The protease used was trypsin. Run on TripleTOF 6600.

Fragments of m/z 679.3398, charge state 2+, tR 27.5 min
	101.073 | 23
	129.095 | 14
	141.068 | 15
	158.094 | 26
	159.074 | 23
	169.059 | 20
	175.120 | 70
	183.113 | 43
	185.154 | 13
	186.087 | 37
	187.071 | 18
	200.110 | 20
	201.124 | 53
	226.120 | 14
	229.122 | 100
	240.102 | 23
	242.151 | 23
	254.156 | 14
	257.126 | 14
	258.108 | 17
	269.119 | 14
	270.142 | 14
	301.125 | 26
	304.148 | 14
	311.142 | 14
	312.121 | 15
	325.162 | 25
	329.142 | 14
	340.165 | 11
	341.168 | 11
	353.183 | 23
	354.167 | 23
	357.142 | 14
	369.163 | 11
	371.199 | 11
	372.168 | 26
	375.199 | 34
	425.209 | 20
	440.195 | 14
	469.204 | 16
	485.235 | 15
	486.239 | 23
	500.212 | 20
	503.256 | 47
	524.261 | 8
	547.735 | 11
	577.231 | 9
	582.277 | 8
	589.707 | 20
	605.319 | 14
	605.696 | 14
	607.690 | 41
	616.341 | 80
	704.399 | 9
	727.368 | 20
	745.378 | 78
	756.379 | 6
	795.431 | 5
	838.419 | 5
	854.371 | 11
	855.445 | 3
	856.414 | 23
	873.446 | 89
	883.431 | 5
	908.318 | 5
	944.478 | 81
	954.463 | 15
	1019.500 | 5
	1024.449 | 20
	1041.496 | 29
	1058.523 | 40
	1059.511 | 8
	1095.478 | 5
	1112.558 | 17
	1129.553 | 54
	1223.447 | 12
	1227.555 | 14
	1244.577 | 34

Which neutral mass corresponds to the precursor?
M = (m/z − 1.00728) × 2 = 1356.665 Da.

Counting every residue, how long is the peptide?
12 residues long.

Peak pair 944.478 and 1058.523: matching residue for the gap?
They sit 114.045 apart, and that matches asparagine (N) (residue mass 114.043).

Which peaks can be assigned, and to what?
- y1, 175.120
- y3, 375.199
- y4, 503.256
- y5, 616.341
- y6, 745.378
- y7, 873.446
- y8, 944.478
- y9, 1058.523
- y10, 1129.553
- y11, 1244.577
- b2, 229.122
- b5, 485.235
- y1-NH3, 158.094
- y4-NH3, 486.239
- y6-H2O, 727.368
- y7-H2O, 855.445
- y7-NH3, 856.414
- y9-NH3, 1041.496
- y11-NH3, 1227.555
- a2, 201.124
- int AN, 186.087
- int DA, 187.071
- int LQ, 242.151
- int ANA, 257.126
- int QE, 258.108

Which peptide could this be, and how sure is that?
IDANAQELQAER
Conf.: 0.99

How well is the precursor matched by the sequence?
theoretical_mz=679.3390; error=+1.2 ppm.